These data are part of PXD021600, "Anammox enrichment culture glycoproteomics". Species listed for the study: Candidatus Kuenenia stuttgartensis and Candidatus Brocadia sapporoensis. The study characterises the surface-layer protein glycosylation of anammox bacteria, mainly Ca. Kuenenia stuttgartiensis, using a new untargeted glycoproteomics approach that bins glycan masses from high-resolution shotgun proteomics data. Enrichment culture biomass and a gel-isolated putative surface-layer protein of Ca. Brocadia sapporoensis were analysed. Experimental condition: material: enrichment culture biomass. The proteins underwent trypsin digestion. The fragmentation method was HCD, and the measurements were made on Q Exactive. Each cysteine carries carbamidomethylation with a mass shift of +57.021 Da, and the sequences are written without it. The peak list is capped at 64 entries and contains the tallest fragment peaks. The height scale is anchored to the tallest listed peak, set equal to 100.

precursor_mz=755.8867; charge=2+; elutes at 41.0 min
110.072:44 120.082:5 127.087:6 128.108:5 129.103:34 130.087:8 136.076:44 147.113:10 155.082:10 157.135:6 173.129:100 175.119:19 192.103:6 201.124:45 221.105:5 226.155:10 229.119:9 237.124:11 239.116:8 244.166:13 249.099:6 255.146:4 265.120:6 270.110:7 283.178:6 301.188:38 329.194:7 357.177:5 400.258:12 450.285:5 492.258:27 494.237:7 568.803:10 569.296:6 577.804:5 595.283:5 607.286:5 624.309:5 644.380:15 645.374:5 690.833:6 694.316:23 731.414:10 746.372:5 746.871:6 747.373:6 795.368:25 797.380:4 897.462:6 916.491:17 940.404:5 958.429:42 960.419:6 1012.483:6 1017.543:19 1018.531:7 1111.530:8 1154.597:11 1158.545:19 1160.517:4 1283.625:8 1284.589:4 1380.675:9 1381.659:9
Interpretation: DLQHTGQSPFVGPK
Est. probability: 99%
Modified residues: none
Calculated mass: 1509.7576 Da
Error: +0.8 ppm
Cleavages seen: 10 of 13
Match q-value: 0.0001
Protein: Cell surface protein (yxaL_3, A0A2C9CHV5)
Protein positions: 41-54
Taxon: Kuenenia stuttgartiensis
Measured neutral mass: 1509.759 Da
Order not fixed by the main ion series: D1-L2, G6-Q7, P9-F10
Assigned peaks:
m/z 147.113: y1
m/z 244.166: y2
m/z 301.188: y3
m/z 400.258: y4
m/z 644.380: y6
m/z 731.414: y7
m/z 916.491: y9
m/z 1017.543: y10
m/z 1154.597: y11
m/z 577.804: y11²⁺
m/z 229.119: b2
m/z 357.177: b3
m/z 494.237: b4
m/z 595.283: b5
m/z 1111.530: b10
m/z 129.103: y1-H2O
m/z 130.087: y1-NH3
m/z 226.155: y2-H2O
m/z 283.178: y3-H2O
m/z 568.803: y11-H2O²⁺
m/z 569.296: y11-NH3²⁺
m/z 201.124: a2
m/z 747.373: prec-NH3²⁺
m/z 110.072: immonium H
m/z 120.082: immonium F